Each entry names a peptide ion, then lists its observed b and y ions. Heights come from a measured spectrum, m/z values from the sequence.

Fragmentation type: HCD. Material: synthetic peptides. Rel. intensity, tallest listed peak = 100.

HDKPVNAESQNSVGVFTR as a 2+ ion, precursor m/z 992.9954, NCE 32
<peaks>
MZ 175.119 INT 9 "y1",
MZ 253.093 INT 100 "b2",
MZ 276.167 INT 2 "y2",
MZ 381.188 INT 33 "b3",
MZ 423.235 INT 9 "y3",
MZ 577.309 INT 5 "b5",
MZ 579.325 INT 14 "y5",
MZ 678.393 INT 2 "y6",
MZ 691.352 INT 5 "b6",
MZ 762.389 INT 5 "b7",
MZ 765.425 INT 7 "y7",
MZ 802.905 INT 9 "y15++",
MZ 866.952 INT 35 "y16++",
MZ 879.468 INT 7 "y8",
MZ 891.432 INT 5 "b8",
MZ 924.466 INT 9 "y17++",
MZ 1007.527 INT 7 "y9",
MZ 1094.559 INT 21 "y10",
MZ 1223.601 INT 16 "y11",
MZ 1294.639 INT 16 "y12",
MZ 1408.682 INT 21 "y13",
MZ 1507.750 INT 7 "y14",
MZ 1562.756 INT 2 "b15",
MZ 1604.803 INT 86 "y15",
MZ 1732.898 INT 7 "y16"
</peaks>

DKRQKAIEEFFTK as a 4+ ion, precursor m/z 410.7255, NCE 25
<peaks>
MZ 147.113 INT 13 "y1",
MZ 198.118 INT 7 "y3++",
MZ 248.160 INT 27 "y2",
MZ 271.652 INT 15 "y4++",
MZ 280.840 INT 1 "b7+++",
MZ 323.854 INT 7 "b8+++",
MZ 364.214 INT 2 "b6++",
MZ 366.868 INT 24 "b9+++",
MZ 395.229 INT 77 "y3",
MZ 415.891 INT 5 "b10+++",
MZ 420.756 INT 9 "b7++",
MZ 485.277 INT 29 "b8++",
MZ 498.596 INT 2 "b12+++",
MZ 542.297 INT 31 "y4",
MZ 549.799 INT 100 "b9++",
MZ 623.333 INT 29 "b10++",
MZ 671.340 INT 9 "y5",
MZ 696.867 INT 3 "b11++",
MZ 727.421 INT 1 "b6",
MZ 800.383 INT 1 "y6"
</peaks>

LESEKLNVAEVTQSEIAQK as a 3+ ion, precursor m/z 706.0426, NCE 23
<peaks>
MZ 147.113 INT 19 "y1",
MZ 243.134 INT 34 "b2",
MZ 275.171 INT 11 "y2",
MZ 330.166 INT 4 "b3",
MZ 346.208 INT 34 "y3",
MZ 402.217 INT 11 "y7++",
MZ 452.740 INT 30 "y8++",
MZ 457.253 INT 13 "b8++",
MZ 459.209 INT 4 "b4",
MZ 459.293 INT 15 "y4",
MZ 492.772 INT 17 "b9++",
MZ 502.275 INT 15 "y9++",
MZ 557.293 INT 94 "b10++",
MZ 566.796 INT 4 "y10++",
MZ 587.304 INT 4 "b5",
MZ 588.335 INT 21 "y5",
MZ 602.314 INT 4 "y11++",
MZ 606.827 INT 43 "b11++",
MZ 657.351 INT 47 "b12++",
MZ 675.367 INT 79 "y6",
MZ 721.380 INT 13 "b13++",
MZ 764.896 INT 11 "b14++",
MZ 803.426 INT 62 "y7",
MZ 814.430 INT 8 "b7",
MZ 829.418 INT 13 "b15++",
MZ 885.960 INT 9 "b16++",
MZ 904.473 INT 100 "y8",
MZ 913.499 INT 23 "b8",
MZ 921.478 INT 6 "b17++",
MZ 937.497 INT 38 "y17++",
MZ 984.536 INT 19 "b9",
MZ 985.507 INT 15 "b18++",
MZ 1002.018 INT 6 "y18++",
MZ 1003.542 INT 26 "y9",
MZ 1113.579 INT 49 "b10",
MZ 1132.584 INT 21 "y10",
MZ 1203.622 INT 6 "y11",
MZ 1212.647 INT 21 "b11",
MZ 1313.695 INT 6 "b12"
</peaks>

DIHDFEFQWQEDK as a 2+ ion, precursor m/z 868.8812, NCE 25
<peaks>
MZ 147.113 INT 4 "y1",
MZ 262.140 INT 9 "y2",
MZ 366.177 INT 24 "b3",
MZ 391.182 INT 8 "y3",
MZ 481.204 INT 19 "b4",
MZ 519.241 INT 9 "y4",
MZ 628.273 INT 10 "b5",
MZ 705.320 INT 12 "y5",
MZ 754.826 INT 100 "y11++",
MZ 757.315 INT 14 "b6",
MZ 811.368 INT 25 "y12++",
MZ 833.379 INT 7 "y6",
MZ 904.384 INT 7 "b7",
MZ 980.447 INT 15 "y7",
MZ 1032.442 INT 13 "b8",
MZ 1109.490 INT 14 "y8",
MZ 1218.521 INT 6 "b9",
MZ 1256.558 INT 20 "y9",
MZ 1346.580 INT 5 "b10",
MZ 1371.585 INT 30 "y10",
MZ 1475.623 INT 4 "b11",
MZ 1508.644 INT 3 "y11",
MZ 1590.650 INT 4 "b12"
</peaks>

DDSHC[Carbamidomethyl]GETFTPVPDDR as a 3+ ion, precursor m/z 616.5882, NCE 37
<peaks>
MZ 175.119 INT 35 "y1",
MZ 231.061 INT 2 "b2",
MZ 251.616 INT 9 "y4++",
MZ 290.146 INT 82 "y2",
MZ 349.677 INT 3 "y6++",
MZ 400.201 INT 1 "y7++",
MZ 405.173 INT 6 "y3",
MZ 451.651 INT 2 "b8++",
MZ 455.152 INT 16 "b4",
MZ 502.226 INT 82 "y4",
MZ 601.294 INT 12 "y5",
MZ 615.183 INT 15 "b5",
MZ 672.204 INT 8 "b6",
MZ 698.347 INT 100 "y6",
MZ 799.394 INT 10 "y7",
MZ 801.247 INT 23 "b7",
MZ 902.294 INT 19 "b8",
MZ 946.463 INT 1 "y8",
MZ 1049.363 INT 6 "b9",
MZ 1150.411 INT 2 "b10"
</peaks>

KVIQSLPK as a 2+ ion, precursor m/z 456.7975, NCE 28
<peaks>
MZ 147.113 INT 10 "y1",
MZ 228.171 INT 11 "b2",
MZ 244.166 INT 89 "y2",
MZ 341.255 INT 5 "b3",
MZ 343.216 INT 2 "y6++",
MZ 357.250 INT 6 "y3",
MZ 444.282 INT 12 "y4",
MZ 469.313 INT 2 "b4",
MZ 556.345 INT 7 "b5",
MZ 572.340 INT 20 "y5",
MZ 669.429 INT 27 "b6",
MZ 685.424 INT 100 "y6",
MZ 766.482 INT 3 "b7",
MZ 784.493 INT 55 "y7"
</peaks>

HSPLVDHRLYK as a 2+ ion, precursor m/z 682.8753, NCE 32
<peaks>
MZ 147.113 INT 2 "y1",
MZ 225.098 INT 100 "b2",
MZ 310.176 INT 2 "y2",
MZ 435.235 INT 1 "b4",
MZ 465.761 INT 2 "y7++",
MZ 471.749 INT 1 "b8++",
MZ 522.303 INT 2 "y8++",
MZ 570.830 INT 20 "y9++",
MZ 579.361 INT 3 "y4",
MZ 609.823 INT 8 "b10++",
MZ 614.346 INT 13 "y10++",
MZ 649.330 INT 7 "b6",
MZ 716.420 INT 57 "y5",
MZ 831.447 INT 10 "y6",
MZ 930.516 INT 9 "y7",
MZ 1043.600 INT 4 "y8",
MZ 1140.652 INT 81 "y9",
MZ 1227.684 INT 12 "y10"
</peaks>

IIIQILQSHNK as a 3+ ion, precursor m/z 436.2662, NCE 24
<peaks>
MZ 227.175 INT 21 "b2",
MZ 261.156 INT 4 "y2",
MZ 340.259 INT 1 "b3",
MZ 363.698 INT 2 "y6++",
MZ 398.215 INT 2 "y3",
MZ 420.240 INT 4 "y7++",
MZ 468.318 INT 6 "b4",
MZ 484.270 INT 14 "y8++",
MZ 485.247 INT 7 "y4",
MZ 540.812 INT 100 "y9++",
MZ 581.402 INT 4 "b5",
MZ 597.354 INT 29 "y10++",
MZ 613.305 INT 10 "y5",
MZ 726.389 INT 12 "y6",
MZ 839.473 INT 18 "y7",
MZ 967.532 INT 3 "y8"
</peaks>